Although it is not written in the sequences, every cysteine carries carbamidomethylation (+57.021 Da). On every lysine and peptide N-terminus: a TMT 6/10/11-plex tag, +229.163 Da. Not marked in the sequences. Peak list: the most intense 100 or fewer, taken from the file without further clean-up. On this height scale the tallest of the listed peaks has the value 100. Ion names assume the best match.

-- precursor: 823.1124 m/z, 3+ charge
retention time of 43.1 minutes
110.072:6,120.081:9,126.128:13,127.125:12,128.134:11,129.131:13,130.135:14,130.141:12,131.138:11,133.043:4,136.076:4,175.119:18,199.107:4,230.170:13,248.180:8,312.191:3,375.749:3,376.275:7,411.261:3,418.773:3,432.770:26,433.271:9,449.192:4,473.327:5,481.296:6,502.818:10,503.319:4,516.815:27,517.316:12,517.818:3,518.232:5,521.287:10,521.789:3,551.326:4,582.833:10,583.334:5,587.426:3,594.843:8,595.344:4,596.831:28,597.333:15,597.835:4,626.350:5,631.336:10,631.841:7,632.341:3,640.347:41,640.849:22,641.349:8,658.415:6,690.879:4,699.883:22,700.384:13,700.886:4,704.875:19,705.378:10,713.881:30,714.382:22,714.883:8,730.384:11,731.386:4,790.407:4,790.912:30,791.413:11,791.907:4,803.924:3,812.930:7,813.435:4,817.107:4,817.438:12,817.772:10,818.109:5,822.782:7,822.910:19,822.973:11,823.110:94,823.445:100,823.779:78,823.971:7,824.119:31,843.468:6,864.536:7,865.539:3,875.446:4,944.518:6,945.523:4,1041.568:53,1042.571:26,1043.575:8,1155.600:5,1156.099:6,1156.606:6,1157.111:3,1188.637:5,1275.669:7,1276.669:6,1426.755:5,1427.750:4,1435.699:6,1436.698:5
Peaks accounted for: 175.12 [y1], 518.23 [y5], 730.38 [y7], 843.47 [y8], 944.52 [y9], 1041.57 [y10], 521.29 [y10^2+], 1188.64 [y11], 1275.67 [y12], 1435.70 [y13], 587.43 [b1], 375.75 [b2^2+], 864.54 [b3], 432.77 [b3^2+], 481.30 [b4^2+], 516.82 [b5^2+], 596.83 [b6^2+], 640.35 [b7^2+], 1426.76 [b8], 713.88 [b8^2+], 812.93 [b10^2+], 631.34 [b7-H2O^2+], 704.88 [b8-H2O^2+], 803.92 [b10-H2O^2+], 817.11 [parent-H2O^3+], 817.44 [parent-NH3^3+], 823.11 [parent^3+], 199.11 [int(PT)], 312.19 [int(PTI)], 411.26 [int(PTIV)], 120.08 [immonium F], 133.04 [immonium C(cam)], 136.08 [immonium Y], 230.17 [cleaved tag], 126.13 [reporter ion], 127.13 [reporter ion], 128.13 [reporter ion], 129.13 [reporter ion], 130.14 [reporter ion], 130.14 [reporter ion], 131.14 [reporter ion], 433.27 [b3^2+ isotope], 517.32 [b5^2+ isotope], 517.82 [b5^2+ 2nd isotope], 521.79 [y10^2+ isotope], 597.33 [b6^2+ isotope], 597.84 [b6^2+ 2nd isotope], 631.84 [b7-H2O^2+ isotope], 632.34 [b7-H2O^2+ 2nd isotope], 640.85 [b7^2+ isotope], 641.35 [b7^2+ 2nd isotope], 705.38 [b8-H2O^2+ isotope], 714.38 [b8^2+ isotope], 714.88 [b8^2+ 2nd isotope], 731.39 [y7 isotope], 813.44 [b10^2+ isotope], 817.77 [parent-NH3^3+ isotope], 818.11 [parent-NH3^3+ 2nd isotope], 823.45 [parent^3+ isotope], 823.78 [parent^3+ 2nd isotope], 824.12 [parent^3+ 3rd isotope], 865.54 [b3 isotope], 945.52 [y9 isotope], 1042.57 [y10 isotope], 1043.58 [y10 2nd isotope], 1276.67 [y12 isotope], 1427.75 [b8 isotope], 1436.70 [y13 isotope]
Best match: KYNPACSFPTIVLNGGDR (99%)
Precursor mass error: +2.4 ppm; Share of listed intensity explained: 80%; Backbone bonds with an ion: 13 of 17; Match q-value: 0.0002; Protein: Glutaredoxin family protein (DQK91_14915, A0A6P1ZF32); Position in protein: 59-76; Taxon: Oceanidesulfovibrio marinus; Measured neutral mass: 2466.315 Da; Order not fixed by the main ion series: V12-L13, N14-D17

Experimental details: In terms of species, the sample is from Oceanidesulfovibrio marinus. Sample details: run type: fraction series; strain: CS1; material: cells. Peptides were generated by digestion with trypsin. The fragmentation method was HCD, and the measurements were made on Q Exactive Plus.